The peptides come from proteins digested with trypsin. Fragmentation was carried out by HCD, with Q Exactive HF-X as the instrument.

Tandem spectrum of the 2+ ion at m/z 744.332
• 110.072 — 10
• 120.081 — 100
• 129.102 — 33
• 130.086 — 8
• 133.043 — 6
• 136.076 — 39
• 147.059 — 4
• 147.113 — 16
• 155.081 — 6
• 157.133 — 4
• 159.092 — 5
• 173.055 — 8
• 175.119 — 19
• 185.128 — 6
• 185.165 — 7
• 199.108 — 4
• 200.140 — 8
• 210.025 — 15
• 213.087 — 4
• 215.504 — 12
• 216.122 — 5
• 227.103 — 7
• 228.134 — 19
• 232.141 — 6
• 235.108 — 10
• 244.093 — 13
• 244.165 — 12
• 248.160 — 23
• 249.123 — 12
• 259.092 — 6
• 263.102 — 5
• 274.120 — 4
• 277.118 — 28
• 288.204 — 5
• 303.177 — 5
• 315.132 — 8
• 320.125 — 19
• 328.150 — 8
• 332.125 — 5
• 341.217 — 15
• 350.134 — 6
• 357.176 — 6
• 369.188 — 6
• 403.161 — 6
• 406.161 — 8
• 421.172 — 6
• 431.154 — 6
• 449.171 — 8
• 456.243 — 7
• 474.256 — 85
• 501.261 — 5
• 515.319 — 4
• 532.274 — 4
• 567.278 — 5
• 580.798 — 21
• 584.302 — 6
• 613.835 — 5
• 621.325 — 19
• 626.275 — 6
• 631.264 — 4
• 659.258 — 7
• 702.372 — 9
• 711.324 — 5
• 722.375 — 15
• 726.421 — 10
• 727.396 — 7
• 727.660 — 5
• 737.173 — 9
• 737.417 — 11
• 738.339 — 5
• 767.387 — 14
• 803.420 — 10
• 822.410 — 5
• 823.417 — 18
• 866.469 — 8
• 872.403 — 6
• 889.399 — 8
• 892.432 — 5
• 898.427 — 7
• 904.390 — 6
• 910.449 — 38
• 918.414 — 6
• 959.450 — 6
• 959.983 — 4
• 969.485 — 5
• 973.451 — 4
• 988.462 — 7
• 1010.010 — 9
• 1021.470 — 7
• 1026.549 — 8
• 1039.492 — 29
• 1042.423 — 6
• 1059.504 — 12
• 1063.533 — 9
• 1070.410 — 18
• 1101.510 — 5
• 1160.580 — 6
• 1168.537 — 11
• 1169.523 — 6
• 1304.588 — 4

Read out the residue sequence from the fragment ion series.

Neutral precursor mass: 1486.649 Da, from m/z 744.332 at charge 2+.

y ladder, starting at 19.018 for water plus a proton, read from the C-terminus:
y1 147.113: +128.095 = K
y2 248.160: +101.047 = T
y4 474.256: +226.096 = a gap consistent with E + P
y5 621.325: +147.069 = F
y6 722.375: +101.050 = T
y7 823.417: +101.042 = T
y8 910.449: +87.032 = S
y9 1039.492: +129.043 = E
y10 1168.537: +129.045 = E
From the end of the y ladder to the whole peptide (MH+): 319.12 = a gap (residues unknown)

b ions read from the N-terminal end; the starting point is a proton (1.007):
b2 173.055: +172.048 = a gap consistent with D + G
b3 320.125: +147.070 = F
b4 449.171: +129.046 = E

These steps get as far as {172.048}FEESTTF{226.096}TK, leaving the gaps open.

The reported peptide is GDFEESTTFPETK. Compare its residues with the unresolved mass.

The gap of 172.048 is GD, calculated 172.048.
The gap of 226.096 is PE, calculated 226.095.
The whole peptide comes to 1486.646 Da, against 1486.649 measured.

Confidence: near certain
Peak assignments: [(120.081, "F immonium"), (474.256, "y4+"), (910.449, "y8+"), (129.102, "y1-H2O+"), (1039.492, "y9+"), (248.160, "y2+"), (621.325, "y5+"), (320.125, "b3+"), (823.417, "y7+"), (147.113, "y1+"), (722.375, "y6+"), (1168.537, "y10+"), (449.171, "b4+"), (130.086, "y1-NH3+"), (406.161, "int(FEE)"), (173.055, "b2+"), (328.150, "int(PET)"), (456.243, "y4-H2O+"), (431.154, "b4-H2O+"), (421.172, "a4+"), (892.432, "y8-H2O+")]